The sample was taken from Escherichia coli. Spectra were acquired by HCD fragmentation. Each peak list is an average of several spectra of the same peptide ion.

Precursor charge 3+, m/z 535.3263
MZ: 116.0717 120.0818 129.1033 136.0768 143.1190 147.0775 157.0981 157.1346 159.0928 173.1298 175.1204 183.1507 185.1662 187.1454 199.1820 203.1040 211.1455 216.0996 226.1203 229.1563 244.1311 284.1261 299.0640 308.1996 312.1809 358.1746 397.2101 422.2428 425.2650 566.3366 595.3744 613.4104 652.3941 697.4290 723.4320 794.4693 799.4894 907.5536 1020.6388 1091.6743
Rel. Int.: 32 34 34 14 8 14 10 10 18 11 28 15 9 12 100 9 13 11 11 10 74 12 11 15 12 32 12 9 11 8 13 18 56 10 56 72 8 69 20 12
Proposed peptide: LLASQAILAAGGLIHR 99%
Mods: none; Chemical formula: C72H126N22O19; Residues the ladder does not order: L1-Q5, G12-L13
Annotation: 199.1820 (a2) | 794.4693 (y8) | 907.5536 (y9) | 652.3941 (y6) | 723.4320 (y7) | 358.1746 (ASQA internal) | 175.1204 (y1) | 1020.6388 (y10) | 595.3744 (y5) | 1091.6743 (y11) | 312.1809 (y2) | 425.2650 (y3) | 216.0996 (SQ internal) | 697.4290 (b7) | 566.3366 (b6-H2O)